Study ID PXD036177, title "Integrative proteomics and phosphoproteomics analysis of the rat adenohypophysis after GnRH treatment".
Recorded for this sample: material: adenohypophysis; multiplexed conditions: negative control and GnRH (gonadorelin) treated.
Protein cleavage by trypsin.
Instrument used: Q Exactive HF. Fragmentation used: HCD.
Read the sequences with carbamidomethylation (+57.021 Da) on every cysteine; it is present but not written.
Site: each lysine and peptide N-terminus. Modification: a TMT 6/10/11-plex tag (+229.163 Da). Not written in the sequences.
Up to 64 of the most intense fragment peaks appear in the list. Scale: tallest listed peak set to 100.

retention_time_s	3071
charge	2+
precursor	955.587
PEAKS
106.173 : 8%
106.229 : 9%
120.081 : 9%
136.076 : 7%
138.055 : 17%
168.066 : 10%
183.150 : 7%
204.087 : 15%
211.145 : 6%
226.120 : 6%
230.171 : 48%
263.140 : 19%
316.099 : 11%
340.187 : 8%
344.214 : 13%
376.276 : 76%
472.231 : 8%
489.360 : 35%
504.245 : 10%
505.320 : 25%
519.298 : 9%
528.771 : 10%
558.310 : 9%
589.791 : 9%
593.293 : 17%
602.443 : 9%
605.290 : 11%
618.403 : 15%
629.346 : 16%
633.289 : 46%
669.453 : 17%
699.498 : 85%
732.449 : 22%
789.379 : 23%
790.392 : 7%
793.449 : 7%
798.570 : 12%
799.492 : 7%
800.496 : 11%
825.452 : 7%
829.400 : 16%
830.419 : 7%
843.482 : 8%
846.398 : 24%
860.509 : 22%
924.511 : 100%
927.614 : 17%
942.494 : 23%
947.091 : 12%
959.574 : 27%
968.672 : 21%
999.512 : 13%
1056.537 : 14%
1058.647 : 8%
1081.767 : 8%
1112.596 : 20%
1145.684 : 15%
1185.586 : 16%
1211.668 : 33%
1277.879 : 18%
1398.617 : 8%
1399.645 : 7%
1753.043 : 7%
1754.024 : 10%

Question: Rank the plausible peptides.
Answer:
#1 NCEPVIGLVPILK (99%)

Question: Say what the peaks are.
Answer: 230.171 (intact tag), 344.214 (b1), 376.276 (y1), 489.360 (y2), 504.245 (b2), 602.443 (y3), 605.290 (a3), 633.289 (b3), 699.498 (y4), 798.570 (y5), 942.494 (b6), 968.672 (y7), 999.512 (b7), 1112.596 (b8), 1211.668 (b9), 1277.879 (y10)